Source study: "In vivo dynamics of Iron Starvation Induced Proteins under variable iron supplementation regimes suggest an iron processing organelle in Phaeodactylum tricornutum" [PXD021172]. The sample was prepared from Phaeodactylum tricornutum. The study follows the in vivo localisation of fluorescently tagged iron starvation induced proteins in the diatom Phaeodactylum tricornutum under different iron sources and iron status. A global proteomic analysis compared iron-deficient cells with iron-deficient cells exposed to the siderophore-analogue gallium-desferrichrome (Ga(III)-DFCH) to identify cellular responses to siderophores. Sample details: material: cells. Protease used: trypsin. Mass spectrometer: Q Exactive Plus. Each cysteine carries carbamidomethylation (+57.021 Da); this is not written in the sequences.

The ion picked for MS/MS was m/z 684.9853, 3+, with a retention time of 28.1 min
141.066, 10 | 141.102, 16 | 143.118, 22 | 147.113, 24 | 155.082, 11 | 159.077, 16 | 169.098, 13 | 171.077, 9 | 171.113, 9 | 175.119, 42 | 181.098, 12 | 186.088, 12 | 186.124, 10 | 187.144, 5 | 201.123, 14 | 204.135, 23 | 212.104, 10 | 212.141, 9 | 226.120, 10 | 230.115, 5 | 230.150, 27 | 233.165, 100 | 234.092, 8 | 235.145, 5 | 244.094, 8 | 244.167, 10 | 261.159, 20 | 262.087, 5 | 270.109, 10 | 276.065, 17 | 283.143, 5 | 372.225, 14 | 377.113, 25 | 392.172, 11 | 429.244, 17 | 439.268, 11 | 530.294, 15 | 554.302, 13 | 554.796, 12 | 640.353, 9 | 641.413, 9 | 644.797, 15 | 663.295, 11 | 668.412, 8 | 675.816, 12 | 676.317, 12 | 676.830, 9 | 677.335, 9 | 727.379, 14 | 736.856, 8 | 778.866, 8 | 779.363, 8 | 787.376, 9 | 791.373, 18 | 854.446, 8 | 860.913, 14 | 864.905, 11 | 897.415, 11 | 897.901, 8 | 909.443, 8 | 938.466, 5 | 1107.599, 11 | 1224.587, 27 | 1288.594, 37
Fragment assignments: y1 = 147.113, y2-H2O = 186.124, y2 = 204.135, int(GPA) = 226.120, a2 = 233.165, b2 = 261.159, int(PGD) = 270.109, y4 = 372.225, int(CDT) = 377.113, y5 = 429.244, y6 = 530.294, y13++ = 644.797, y7 = 677.335, y8-CH4SO = 727.379, y8 = 791.373, y13-CH4SO = 1224.587, y13 = 1288.594
Possible identities:
  FLCDTKPGDEVNM(+15.99)TGPAGK 99%
Elemental formula: C86H137N23O31S2
Calculated mass: 2051.9292 Da
Backbone bonds with an ion: 9 of 18
Source protein: ferredoxin--NADP(+) reductase (PHATRDRAFT_23717, B7GCT8)
Residues: 160-178
Precursor neutral mass: 2051.934 Da
Specificity: one end was not made by the enzyme
Residues the ladder does not order: F1-L2, C3-K6, P7-V11, P16-A17